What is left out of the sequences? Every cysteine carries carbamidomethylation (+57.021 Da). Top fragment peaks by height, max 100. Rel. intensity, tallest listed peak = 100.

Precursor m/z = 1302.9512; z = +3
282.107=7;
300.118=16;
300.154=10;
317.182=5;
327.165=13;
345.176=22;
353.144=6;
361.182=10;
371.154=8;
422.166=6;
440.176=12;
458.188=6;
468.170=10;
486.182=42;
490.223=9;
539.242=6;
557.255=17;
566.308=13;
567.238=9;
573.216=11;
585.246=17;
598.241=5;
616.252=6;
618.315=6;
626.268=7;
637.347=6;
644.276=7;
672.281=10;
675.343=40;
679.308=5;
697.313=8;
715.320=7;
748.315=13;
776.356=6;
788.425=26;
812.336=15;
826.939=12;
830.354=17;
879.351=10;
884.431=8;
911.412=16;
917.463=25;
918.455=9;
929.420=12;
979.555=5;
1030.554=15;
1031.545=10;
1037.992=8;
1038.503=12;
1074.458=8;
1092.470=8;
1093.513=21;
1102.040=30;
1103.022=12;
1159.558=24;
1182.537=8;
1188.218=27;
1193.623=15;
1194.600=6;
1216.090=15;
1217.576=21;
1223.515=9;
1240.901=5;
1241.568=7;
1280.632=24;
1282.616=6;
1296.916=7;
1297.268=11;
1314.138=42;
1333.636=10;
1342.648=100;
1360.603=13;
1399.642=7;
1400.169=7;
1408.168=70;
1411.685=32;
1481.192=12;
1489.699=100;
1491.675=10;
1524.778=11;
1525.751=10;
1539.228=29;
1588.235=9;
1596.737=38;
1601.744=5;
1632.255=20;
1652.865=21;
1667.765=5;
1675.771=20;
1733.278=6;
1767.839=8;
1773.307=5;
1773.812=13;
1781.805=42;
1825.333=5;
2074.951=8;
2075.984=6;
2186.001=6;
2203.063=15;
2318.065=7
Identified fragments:
y3	361.18
y4	490.22
y5	618.32
y6	675.34
y7	788.43
y8	917.46
y9	1030.55
y10	1193.62
y11	1280.63
y12	1411.69
y13	1524.78
y14	1652.87
y14^2+	826.94
y15^2+	884.43
y18^2+	1037.99
y19	2203.06
y19^2+	1102.04
y20	2318.07
y20^2+	1159.56
y21^2+	1216.09
y23^2+	1314.14
y24^2+	1342.65
y25^2+	1408.17
y26^2+	1489.70
y27^2+	1539.23
y28^2+	1596.74
y29^2+	1632.26
y30^2+	1675.77
y31^2+	1733.28
y32^2+	1781.81
y33^2+	1825.33
y34^3+	1240.90
b4	345.18
b6	557.26
b7	644.28
b8	715.32
b9	830.35
b10	929.42
b11	1092.47
b12	1223.52
b33^2+	1773.81
y19-NH3	2186.00
y19-NH3^2+	1093.51
y24-H2O^2+	1333.64
y25-NH3^2+	1399.64
y26-NH3^2+	1481.19
y28-NH3^2+	1588.24
y32-NH3^2+	1773.31
b4-H2O	327.17
b6-H2O	539.24
b7-H2O	626.27
b8-H2O	697.31
b9-H2O	812.34
b10-H2O	911.41
b11-H2O	1074.46
a4	317.18
precursor-H2O^3+	1296.92
precursor-NH3^3+	1297.27
internal SPD-H2O	282.11
internal SPD	300.12
internal EIG	300.15
internal ASPD	371.15
internal PDSAD	486.18
internal PDSADV	585.25
y18^2+ 13C	1038.50
Interpretation: VSASPDSADVYMGPVIDQGSYDKIMSYIEIGKEEGR - 0.99
Chemical formula: C169H264N42O60S2
Intensity explained: 79%
Bond coverage: 29 of 35
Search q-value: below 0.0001
Source protein: 1-pyrroline-5-carboxylate dehydrogenase (rocA, A0ABM5M4L2)
Neutral mass: 3905.832 Da
Order not shown by the fragments: V1-S2, P14-V15, G19-Y21, E34-R36

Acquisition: Derived from Bacillus atrophaeus ATCC 9372. Shotgun proteomics was used to catalogue the proteome of Bacillus atrophaeus spores, a biological indicator used to test decontamination procedures. Four spore protein samples were analysed. The sample: strain: ATCC 9372; material: spores; extract: SDS-PAGE single band, trypsin digest. Protease for the digest: trypsin. Acquisition was done on Q Exactive HF.